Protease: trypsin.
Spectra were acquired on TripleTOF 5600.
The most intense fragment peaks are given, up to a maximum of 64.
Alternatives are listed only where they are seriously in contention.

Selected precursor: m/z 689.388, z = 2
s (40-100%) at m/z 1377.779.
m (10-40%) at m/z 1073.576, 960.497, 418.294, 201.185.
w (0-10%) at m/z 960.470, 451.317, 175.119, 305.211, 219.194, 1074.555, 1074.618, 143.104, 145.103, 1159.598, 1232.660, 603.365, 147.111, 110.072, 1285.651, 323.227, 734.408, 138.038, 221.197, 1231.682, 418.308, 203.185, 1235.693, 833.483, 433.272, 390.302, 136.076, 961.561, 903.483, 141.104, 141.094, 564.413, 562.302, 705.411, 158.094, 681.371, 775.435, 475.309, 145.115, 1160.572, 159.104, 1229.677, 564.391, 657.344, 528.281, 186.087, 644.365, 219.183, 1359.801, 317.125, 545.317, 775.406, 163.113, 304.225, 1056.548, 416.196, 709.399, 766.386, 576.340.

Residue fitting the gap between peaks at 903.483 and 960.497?
A difference of 57.014 is observed; it matches glycine (G), residue mass 57.021.

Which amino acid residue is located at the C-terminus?
The residue is arginine (R).

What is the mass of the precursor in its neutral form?
1376.761 Da, i.e. (m/z − 1.00728) × 2.

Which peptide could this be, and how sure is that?
- [+304.2054]-IGQMVQIER	99%

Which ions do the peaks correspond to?
175.119: y1 | 644.365: y5 | 775.406: y6 | 903.483: y7 | 960.497: y8 | 418.294: b1 | 475.309: b2 | 603.365: b3 | 734.408: b4 | 833.483: b5 | 961.561: b6 | 1074.618: b7 | 158.094: y1-NH3 | 528.281: y4-NH3 | 390.302: a1 | 1377.779: precursor | 317.125: int GQM | 416.196: int GQMV | 305.211: intact tag

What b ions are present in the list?
b1, b2, b3, b4, b5, b6 and b7.

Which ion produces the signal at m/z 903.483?
The ion y7 accounts for m/z 903.483: the last 7 residues (QMVQIER), charge 1+.